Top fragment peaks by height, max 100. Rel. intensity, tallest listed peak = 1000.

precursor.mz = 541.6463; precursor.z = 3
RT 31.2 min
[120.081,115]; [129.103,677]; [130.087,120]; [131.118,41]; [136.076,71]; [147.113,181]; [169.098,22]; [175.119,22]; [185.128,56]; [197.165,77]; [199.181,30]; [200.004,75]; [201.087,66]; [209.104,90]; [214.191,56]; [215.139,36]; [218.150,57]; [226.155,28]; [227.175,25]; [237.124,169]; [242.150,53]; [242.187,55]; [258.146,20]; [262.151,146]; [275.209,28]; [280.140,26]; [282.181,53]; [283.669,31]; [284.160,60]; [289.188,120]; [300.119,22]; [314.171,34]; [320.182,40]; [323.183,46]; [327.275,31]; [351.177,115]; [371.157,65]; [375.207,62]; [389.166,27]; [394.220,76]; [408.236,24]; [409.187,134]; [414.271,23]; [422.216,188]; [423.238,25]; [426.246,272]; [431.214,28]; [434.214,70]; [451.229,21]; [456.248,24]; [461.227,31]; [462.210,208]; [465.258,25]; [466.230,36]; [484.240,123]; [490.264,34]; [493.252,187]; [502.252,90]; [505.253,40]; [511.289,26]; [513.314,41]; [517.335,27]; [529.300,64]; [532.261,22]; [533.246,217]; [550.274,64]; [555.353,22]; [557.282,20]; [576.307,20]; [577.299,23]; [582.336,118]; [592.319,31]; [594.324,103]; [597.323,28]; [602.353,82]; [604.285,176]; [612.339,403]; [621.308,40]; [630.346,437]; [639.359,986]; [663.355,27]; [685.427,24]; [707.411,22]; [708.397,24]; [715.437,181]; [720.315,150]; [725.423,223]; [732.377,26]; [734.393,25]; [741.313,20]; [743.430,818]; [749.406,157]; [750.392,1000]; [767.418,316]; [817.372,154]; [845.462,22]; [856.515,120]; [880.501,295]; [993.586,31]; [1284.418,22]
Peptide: KIAESTLLQGGVHAAK [confident, 99%]
Modified residues: none; Elemental formula: C71H123N21O22; Theoretical neutral mass: 1621.9152 Da; Mass error: +1.2 ppm; Protein match: Paraslipin (FUT82_15250, A0A0B7GXI6); Neutral mass: 1621.917 Da; Order not fixed by the main ion series: K1-I2, A3-S5, G11-V12
Fragment annotation:
mz,ion
147.113,y1
218.150,y2
289.188,y3
426.246,y4
582.336,y6
639.359,y7
320.182,y7(2+)
767.418,y8
880.501,y9
993.586,y10
242.187,b2
529.300,b5
630.346,b6
743.430,b7
856.515,b8
129.103,y1-H2O
130.087,y1-NH3
408.236,y4-H2O
750.392,y8-NH3
511.289,b5-H2O
612.339,b6-H2O
725.423,b7-H2O
214.191,a2
602.353,a6
715.437,a7
185.128,IA internal
199.181,LL-CO internal
201.087,AE internal
209.104,HA internal
215.139,TL internal
227.175,LL internal
242.150,LQ internal
280.140,HAA internal
314.171,IAE internal
351.177,GGVH internal
389.166,AEST internal
431.214,ESTL internal

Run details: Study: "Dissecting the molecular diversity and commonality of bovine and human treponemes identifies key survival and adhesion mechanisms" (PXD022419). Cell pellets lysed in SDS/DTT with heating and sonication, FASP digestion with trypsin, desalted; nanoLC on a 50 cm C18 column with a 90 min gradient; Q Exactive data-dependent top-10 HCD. Enzyme: trypsin. The instrument was Q Exactive.